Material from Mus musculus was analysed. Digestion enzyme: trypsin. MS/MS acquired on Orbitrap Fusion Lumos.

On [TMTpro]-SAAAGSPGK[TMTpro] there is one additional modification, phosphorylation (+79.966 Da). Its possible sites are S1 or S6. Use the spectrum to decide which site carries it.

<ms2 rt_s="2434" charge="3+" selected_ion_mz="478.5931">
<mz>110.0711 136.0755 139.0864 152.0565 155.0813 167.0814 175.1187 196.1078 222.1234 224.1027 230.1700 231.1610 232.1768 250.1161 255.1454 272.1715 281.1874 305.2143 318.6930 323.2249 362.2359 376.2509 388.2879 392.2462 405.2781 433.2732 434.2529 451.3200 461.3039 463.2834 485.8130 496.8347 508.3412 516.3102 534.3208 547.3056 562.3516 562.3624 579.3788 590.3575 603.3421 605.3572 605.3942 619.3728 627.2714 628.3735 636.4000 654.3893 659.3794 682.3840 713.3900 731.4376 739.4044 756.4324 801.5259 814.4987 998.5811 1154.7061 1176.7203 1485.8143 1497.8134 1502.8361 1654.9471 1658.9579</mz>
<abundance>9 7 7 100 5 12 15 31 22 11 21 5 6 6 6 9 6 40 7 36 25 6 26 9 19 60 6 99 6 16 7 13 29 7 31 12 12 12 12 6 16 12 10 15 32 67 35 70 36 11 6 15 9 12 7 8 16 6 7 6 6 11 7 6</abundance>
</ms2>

It sits on S6: [TMTpro]-SAAAGS[Phospho]PGK[TMTpro]. Take b2 at 463.2834, b3 at 534.3208 and b4 at 605.3572: this evidence fits S6 and not S1.

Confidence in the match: 0.99
Fragment ions:
- y1 +K[TMTpro], 451.3200
- y2 +G, 508.3412
- y3 +P, 605.3942
- b1 +[TMTpro]-S, 392.2462
- b2 +A, 463.2834
- b3 +A, 534.3208
- b4 +A, 605.3572
- y5-H3PO4, 731.4376
- b3-H2O, 516.3102
- whole tag, 305.2143